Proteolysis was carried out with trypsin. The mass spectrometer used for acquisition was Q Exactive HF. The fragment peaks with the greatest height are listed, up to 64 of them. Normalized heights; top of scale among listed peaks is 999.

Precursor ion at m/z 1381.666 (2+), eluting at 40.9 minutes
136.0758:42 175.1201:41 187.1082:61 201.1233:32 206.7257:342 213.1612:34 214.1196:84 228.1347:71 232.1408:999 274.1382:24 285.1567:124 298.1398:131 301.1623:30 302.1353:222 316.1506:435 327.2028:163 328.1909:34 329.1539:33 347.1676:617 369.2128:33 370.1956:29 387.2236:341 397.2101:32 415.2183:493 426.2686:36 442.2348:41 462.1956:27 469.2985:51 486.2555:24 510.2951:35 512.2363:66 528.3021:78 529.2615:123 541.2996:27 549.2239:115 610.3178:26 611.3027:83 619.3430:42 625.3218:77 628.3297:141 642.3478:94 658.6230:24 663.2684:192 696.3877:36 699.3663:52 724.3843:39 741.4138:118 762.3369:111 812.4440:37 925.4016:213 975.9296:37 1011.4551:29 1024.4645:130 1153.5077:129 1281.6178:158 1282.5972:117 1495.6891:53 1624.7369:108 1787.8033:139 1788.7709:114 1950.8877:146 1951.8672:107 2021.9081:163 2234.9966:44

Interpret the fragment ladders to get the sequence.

With m/z 1381.666 and charge 2+, the precursor has a neutral mass of 2761.317 Da.

y ions, from the C-terminus, starting at water plus a proton (19.018):
y1 175.1201: +156.1023 = R
y2 232.1408: +57.0207 = G
y3 347.1676: +115.0268 = D
y4 462.1956: +115.0280 = D
y5 549.2239: +87.0283 = S
y6 663.2684: +114.0445 = N
y7 762.3369: +99.0685 = V
y8 925.4016: +163.0647 = Y
y9 1024.4645: +99.0629 = V
y10 1153.5077: +129.0432 = E
y11 1281.6178: +128.1101 = K
y 1624.7369: +343.1191 = a stretch that the mass alone does not identify
y 1787.8033: +163.0664 = Y
y 2021.9081: +234.1048 = tentatively A + Y, or F + S, or H + P, order unknown
What remains between the final y ion and the whole peptide (MH+)? 740.42 = a stretch that the mass alone does not identify

Stepping through the b ions from the N-terminus, beginning from a proton (1.007):
b2 201.1233: +200.1160 = tentatively L/I + S, or T + V, order unknown
b3 316.1506: +115.0273 = D
b4 415.2183: +99.0677 = V
b5 528.3021: +113.0838 = L/I
b6 642.3478: +114.0457 = N
b7 741.4138: +99.0660 = V
b8 812.4440: +71.0302 = A

Joining the ladders at b 812.4440 and y 1787.8033: 163.08 = Y

Together the steps give [gap 200.1160]DVLNVAYY[gap 343.1191]KEVYVNSDDGR, with each open stretch written as its mass. Read L as L or I.

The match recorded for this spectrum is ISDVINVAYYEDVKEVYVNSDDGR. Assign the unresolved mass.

IS accounts for the 200.1160 gap (calc. 200.116).
EDV accounts for the 343.1191 gap (calc. 343.138).
Calculated mass 2761.308 Da; observed 2761.317 Da.

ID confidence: 99%
Labelled peaks: {"y1": 175.1201, "y2": 232.1408, "y3": 347.1676, "y4": 462.1956, "y5": 549.2239, "y6": 663.2684, "y7": 762.3369, "y8": 925.4016, "y9": 1024.4645, "y10": 1153.5077, "y11": 1281.6178, "y13": 1495.6891, "y14": 1624.7369, "y15": 1787.8033, "y16": 1950.8877, "y16^2+": 975.9296, "y17": 2021.9081, "y17^2+": 1011.4551, "y19": 2234.9966, "b2": 201.1233, "b3": 316.1506, "b4": 415.2183, "b5": 528.3021, "b6": 642.3478, "b7": 741.4138, "b8": 812.4440, "y3-18": 329.1539, "b3-18": 298.1398, "b4-18": 397.2101, "b5-18": 510.2951, "b6-17": 625.3218, "b7-17": 724.3843, "a4": 387.2236, "int. VI": 213.1612, "int. NV": 214.1196, "int. IN": 228.1347, "int. NVA": 285.1567, "int. SDV": 302.1353, "int. VIN": 327.2028, "int. VINV": 426.2686, "Imm-Y": 136.0758}